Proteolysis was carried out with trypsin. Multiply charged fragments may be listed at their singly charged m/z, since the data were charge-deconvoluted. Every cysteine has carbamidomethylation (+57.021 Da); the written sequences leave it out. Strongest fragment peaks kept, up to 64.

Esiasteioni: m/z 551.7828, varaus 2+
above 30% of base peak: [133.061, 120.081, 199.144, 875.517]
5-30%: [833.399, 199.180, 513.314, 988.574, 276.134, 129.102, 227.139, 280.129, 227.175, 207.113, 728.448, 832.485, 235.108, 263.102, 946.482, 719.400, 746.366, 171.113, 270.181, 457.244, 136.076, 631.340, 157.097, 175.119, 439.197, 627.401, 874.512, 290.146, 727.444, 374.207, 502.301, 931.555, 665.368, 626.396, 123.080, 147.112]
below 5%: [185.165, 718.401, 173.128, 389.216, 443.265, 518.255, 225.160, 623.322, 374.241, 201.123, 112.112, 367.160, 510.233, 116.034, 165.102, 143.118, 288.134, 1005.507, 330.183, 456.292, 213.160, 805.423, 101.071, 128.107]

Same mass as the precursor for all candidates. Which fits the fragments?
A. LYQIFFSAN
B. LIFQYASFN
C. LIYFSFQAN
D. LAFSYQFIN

Select B (LIFQYASFN). Matching the b and y ions to the spectrum gives 2 for A, 7 for B, 2 for C and 1 for D.

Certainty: 99%
Peak labels: 133.061 (y1), 280.129 (y2), 367.160 (y3), 227.175 (b2), 374.241 (b3), 502.301 (b4), 665.368 (b5), 116.034 (y1-NH3), 263.102 (y2-NH3), 805.423 (b7-H2O), 199.180 (a2), 389.216 (int. IFQ), 439.197 (int. FQY), 510.233 (int. FQYA), 101.071 (immonium Q), 120.081 (immonium F), 136.076 (immonium Y)